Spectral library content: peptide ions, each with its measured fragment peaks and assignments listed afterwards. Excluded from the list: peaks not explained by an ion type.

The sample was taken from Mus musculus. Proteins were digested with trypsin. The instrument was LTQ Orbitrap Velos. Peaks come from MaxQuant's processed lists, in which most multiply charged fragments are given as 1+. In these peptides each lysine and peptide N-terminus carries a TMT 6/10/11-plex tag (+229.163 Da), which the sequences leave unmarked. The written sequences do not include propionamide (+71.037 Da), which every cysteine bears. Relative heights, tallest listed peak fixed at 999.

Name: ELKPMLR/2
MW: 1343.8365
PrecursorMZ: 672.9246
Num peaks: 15
175.119 239 y1
230.171 356 whole tag
331.220 49 a1
359.214 97 b1
472.294 47 b2
493.825 31 y6^2
499.268 24 y4-17
516.300 111 y4
585.869 21 b6^2
801.554 27 a3
829.562 111 b3
873.564 26 y5
986.644 102 y6
1057.652 64 b5
1344.849 999 precursor
Est. probability: 98%

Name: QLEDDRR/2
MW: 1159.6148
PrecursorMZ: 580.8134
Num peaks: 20
112.088 71 imm. R-17
175.120 999 y1
230.172 254 whole tag
313.212 75 y2-18
314.196 100 y2-17
330.232 56 a1
331.223 298 y2
358.232 215 b1
429.219 57 y3-17
446.250 91 y3
471.314 92 b2
484.757 60 b6-18^2
493.762 71 b6^2
571.813 358 precursor-18^2
600.359 86 b3
715.386 318 b4
830.416 414 b5
969.493 52 b6-17
986.508 167 b6
1160.627 231 precursor
Est. probability: 99%

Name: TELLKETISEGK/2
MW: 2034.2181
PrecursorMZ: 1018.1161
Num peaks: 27
230.171 425 whole tag
331.220 55 b1
376.276 35 y1
432.269 28 a2
433.299 152 y2
460.262 164 b2
545.351 34 a3
562.342 46 y3
573.347 169 b3
649.373 147 y4
675.411 25 y8^2
686.429 107 b4
731.955 21 y9^2
762.463 68 y5
863.507 109 y6
992.549 102 y7
1043.688 114 b5
1144.739 31 a6
1172.734 118 b6
1273.775 73 b7
1349.817 70 y8
1386.853 65 b8
1462.898 23 y9
1575.972 29 y10
1602.959 46 b10
1705.032 33 y11
2035.231 999 precursor
Est. probability: 99%

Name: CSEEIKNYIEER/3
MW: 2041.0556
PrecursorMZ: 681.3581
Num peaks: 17
136.077 10 imm. Y
158.092 12 y1-17
175.119 95 y1
230.171 55 whole tag
304.162 72 y2
404.214 13 b1
610.340 22 b6^2
675.354 20 precursor-18^3
748.901 23 b8^2
1163.614 23 y7-17
1293.737 12 y8
1333.717 21 b7
1609.868 21 b9
1638.863 15 y11
1738.914 93 b10
1867.942 57 b11
2042.065 999 precursor
Est. probability: 99%